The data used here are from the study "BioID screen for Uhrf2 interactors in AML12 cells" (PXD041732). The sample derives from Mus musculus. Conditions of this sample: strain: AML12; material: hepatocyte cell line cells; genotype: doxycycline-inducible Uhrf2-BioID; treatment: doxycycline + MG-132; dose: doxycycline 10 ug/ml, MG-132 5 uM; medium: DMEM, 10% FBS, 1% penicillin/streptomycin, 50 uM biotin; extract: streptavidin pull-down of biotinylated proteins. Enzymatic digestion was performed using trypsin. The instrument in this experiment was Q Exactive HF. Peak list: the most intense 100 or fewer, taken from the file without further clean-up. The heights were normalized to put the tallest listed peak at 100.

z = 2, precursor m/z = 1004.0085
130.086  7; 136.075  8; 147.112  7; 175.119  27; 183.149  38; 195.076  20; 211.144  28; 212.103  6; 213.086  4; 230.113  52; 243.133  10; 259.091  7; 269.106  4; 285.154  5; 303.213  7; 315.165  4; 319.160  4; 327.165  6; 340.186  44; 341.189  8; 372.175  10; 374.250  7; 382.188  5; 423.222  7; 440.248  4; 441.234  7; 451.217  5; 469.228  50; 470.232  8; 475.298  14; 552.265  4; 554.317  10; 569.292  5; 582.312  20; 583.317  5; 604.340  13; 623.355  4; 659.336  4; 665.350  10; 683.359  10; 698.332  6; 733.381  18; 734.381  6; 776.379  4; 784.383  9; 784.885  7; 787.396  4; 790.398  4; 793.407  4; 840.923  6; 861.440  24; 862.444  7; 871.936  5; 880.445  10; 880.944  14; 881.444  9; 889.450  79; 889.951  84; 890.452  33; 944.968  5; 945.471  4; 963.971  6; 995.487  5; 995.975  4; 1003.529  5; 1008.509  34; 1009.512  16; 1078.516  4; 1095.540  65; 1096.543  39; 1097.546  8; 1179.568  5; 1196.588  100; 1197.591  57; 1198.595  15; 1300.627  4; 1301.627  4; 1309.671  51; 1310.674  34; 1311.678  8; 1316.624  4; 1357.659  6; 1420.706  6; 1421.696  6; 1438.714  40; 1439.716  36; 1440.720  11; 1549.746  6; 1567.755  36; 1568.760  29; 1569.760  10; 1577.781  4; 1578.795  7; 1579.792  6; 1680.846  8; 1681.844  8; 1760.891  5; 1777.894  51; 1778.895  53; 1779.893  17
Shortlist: {"TQPLEELTSFQEETAKR": "99%"}
Mods: none
Molecular formula: C86H139N23O32
Mass error: +3.4 ppm
Intensity explained: 89%
Bonds covered: 15 of 16
Protein match: Proliferation marker protein Ki-67 (Mki67, E9PVX6)
Neutral mass: 2006.002 Da
Residues whose order the peaks leave open: T1-Q2
Ion assignments:
  175.12 y1+
  183.15 PL-CO internal
  211.14 PL internal
  212.10 b2-H2O+
  213.09 b2-NH3+
  230.11 b2+
  243.13 LE internal
  259.09 EE internal
  303.21 y2+
  327.17 b3+
  340.19 PLE internal
  341.19 PLE internal 13C
  372.18 LEE internal
  374.25 y3+
  423.22 b4-NH3+
  440.25 b4+
  469.23 PLEE internal
  470.23 PLEE internal 13C
  475.30 y4+
  552.27 b5-NH3+
  569.29 b5+
  582.31 PLEEL internal
  583.32 PLEEL internal 13C
  604.34 y5+
  683.36 PLEELT internal
  698.33 b6+
  733.38 y6+
  734.38 y6+ 13C
  784.38 y13++
  784.89 y13++ 13C
  793.41 b7-H2O+
  840.92 y14++
  861.44 y7+
  862.44 y7+ 13C
  880.45 y15-H2O++
  880.94 y15-NH3++
  881.44 y15-NH3++ 13C
  889.45 y15++
  889.95 y15++ 13C
  890.45 y15++ 13C2
  944.97 y16-NH3++
  945.47 y16-NH3++ 13C
  995.49 precursor-NH3++
  1008.51 y8+
  1009.51 y8+ 13C
  1078.52 y9-NH3+
  1095.54 y9+
  1096.54 y9+ 13C
  1097.55 y9+ 13C2
  1179.57 y10-NH3+
  1196.59 y10+
  1197.59 y10+ 13C
  1198.60 y10+ 13C2
  1309.67 y11+
  1310.67 y11+ 13C
  1311.68 y11+ 13C2
  1420.71 y12-H2O+
  1438.71 y12+
  1439.72 y12+ 13C
  1440.72 y12+ 13C2
  1549.75 y13-H2O+
  1567.76 y13+
  1568.76 y13+ 13C
  1569.76 y13+ 13C2
  1680.85 y14+
  1681.84 y14+ 13C
  1777.89 y15+
  1778.90 y15+ 13C
  1779.89 y15+ 13C2